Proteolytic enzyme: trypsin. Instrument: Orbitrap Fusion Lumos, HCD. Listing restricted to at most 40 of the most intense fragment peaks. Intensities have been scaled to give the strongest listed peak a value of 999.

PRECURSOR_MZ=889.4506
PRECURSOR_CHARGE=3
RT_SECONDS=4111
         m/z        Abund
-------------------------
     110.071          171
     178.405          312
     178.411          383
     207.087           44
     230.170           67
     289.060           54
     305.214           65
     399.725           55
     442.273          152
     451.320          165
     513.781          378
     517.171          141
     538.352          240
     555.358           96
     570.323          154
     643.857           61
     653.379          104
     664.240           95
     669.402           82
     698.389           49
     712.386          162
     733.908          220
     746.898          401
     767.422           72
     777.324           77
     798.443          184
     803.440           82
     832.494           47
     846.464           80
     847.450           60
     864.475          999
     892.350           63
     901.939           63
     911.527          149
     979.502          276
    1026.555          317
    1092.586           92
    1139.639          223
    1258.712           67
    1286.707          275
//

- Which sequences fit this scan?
  [TMTpro]-HLNEIDLFHC[Trioxidation]IDPNDSK[TMTpro]
Probability correct: 0.90
Competing matches: -

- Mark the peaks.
  110.071 (H immonium), 289.060 (int(HC[Trioxidation])), 305.214 (whole tag), 399.725 (b(4)++), 442.273 (b(1)), 451.320 (y(1)), 513.781 (b(6)++), 517.171 (int(HC[Trioxidation]ID)), 538.352 (y(2)), 555.358 (b(2)), 570.323 (b(7)++), 643.857 (b(8)++), 653.379 (y(3)), 669.402 (b(3)), 712.386 (b(9)++), 767.422 (y(4)), 798.443 (b(4)), 846.464 (y(5)-H2O), 847.450 (y(5)-NH3), 864.475 (y(5)), 901.939 (b(12)++), 911.527 (b(5)), 979.502 (y(6)), 1026.555 (b(6)), 1092.586 (y(7)), 1139.639 (b(7)), 1258.712 (a(8)), 1286.707 (b(8))

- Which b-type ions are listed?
  b1, b2, b3, b4, b5, b6, b7, b8, b9 and b12.

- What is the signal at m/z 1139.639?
  m/z 1139.639 is identified as b(7), representing the first 7 residues (HLNEIDL), charge 1+.